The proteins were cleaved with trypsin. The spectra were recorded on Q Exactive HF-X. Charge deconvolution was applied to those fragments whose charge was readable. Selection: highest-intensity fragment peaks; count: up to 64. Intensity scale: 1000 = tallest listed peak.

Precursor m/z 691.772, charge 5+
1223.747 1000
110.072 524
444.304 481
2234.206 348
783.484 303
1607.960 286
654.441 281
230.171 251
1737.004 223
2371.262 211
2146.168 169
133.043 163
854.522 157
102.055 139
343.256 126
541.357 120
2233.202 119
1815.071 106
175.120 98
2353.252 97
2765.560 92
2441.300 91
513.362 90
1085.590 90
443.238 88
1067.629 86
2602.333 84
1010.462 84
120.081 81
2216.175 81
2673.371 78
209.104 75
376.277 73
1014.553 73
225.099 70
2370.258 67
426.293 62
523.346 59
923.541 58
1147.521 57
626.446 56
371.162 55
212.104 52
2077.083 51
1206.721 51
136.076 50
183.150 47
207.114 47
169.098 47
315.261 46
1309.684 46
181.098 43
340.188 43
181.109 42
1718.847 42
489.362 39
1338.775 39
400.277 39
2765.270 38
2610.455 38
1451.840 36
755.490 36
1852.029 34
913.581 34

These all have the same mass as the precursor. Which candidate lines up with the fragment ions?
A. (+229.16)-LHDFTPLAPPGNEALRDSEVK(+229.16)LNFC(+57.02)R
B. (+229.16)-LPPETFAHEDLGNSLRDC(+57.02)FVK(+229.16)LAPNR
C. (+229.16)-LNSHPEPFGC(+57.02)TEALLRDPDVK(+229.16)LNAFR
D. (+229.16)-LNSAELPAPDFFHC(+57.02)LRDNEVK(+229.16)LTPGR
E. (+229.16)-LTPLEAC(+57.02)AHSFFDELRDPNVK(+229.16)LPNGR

Option: E; peptide: (+229.16)-LTPLEAC(+57.02)AHSFFDELRDPNVK(+229.16)LPNGR.

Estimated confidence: 99%
Matched peaks:
  1223.747 y9+
  110.072 H immonium
  444.304 b2+
  783.484 b5+
  1607.960 y12+
  654.441 b4+
  230.171 cleaved tag
  1737.004 y13+
  2146.168 y16+
  133.043 C(cam) immonium
  854.522 b6+
  102.055 E immonium
  343.256 b1+
  541.357 b3+
  2233.202 y17+
  175.120 y1+
  2353.252 y18-NH3+
  2441.300 y19+
  513.362 a3+
  1085.590 b8+
  443.238 y4+
  120.081 F immonium
  2216.175 y17-NH3+
  209.104 int. AH
  1014.553 b7+
  225.099 int. HS
  2370.258 y18+
  426.293 b2-H2O+
  523.346 b3-H2O+
  626.446 a4+
  212.104 int. PN
  1206.721 y9-NH3+
  315.261 a1+
  1309.684 b10+
  340.188 int. PLE
  181.109 int. AH-CO
  1718.847 b13+
  1338.775 y10+
  755.490 a5+
  1852.029 y14+
  913.581 y6+